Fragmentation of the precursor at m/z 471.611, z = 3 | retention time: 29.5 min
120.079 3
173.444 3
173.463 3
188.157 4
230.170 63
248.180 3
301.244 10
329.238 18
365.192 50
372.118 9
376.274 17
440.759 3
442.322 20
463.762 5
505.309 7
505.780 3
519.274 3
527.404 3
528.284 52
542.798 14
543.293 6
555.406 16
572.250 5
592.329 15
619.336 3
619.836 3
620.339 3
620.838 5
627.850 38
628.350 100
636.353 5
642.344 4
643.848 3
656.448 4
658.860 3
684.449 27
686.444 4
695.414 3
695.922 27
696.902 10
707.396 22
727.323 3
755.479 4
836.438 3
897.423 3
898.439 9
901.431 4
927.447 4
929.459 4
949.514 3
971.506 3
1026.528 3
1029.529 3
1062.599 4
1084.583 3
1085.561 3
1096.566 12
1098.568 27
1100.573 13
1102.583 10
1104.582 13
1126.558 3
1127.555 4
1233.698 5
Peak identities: {"376.27": "y1 +K(tmt)", "365.19": "y4++ +AME(na)", "971.51": "y6 +IE", "1084.58": "y7 +L", "542.80": "y7++", "329.24": "b1 +(tmt)-V", "442.32": "b2 +L", "555.41": "b3 +I", "684.45": "b4 +E", "755.48": "b5 +A", "301.24": "a1", "527.40": "a3", "230.17": "intact tag"}
Proposed peptides: {"(tmt)-VLIEAMEK(tmt) and a sodium ion in place of a proton (+21.982 Da), position not fixed by the fragments": "strong"}
Protein: Large ribosomal subunit protein eL14z (RPL14A, Q9SIM4)

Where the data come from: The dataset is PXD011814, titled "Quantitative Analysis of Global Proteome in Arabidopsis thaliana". Species sampled: Arabidopsis thaliana. Experimental condition: material: seedling. Proteolytic enzyme: trypsin. Mass spectrometer: Q Exactive. Fragmentation method: HCD.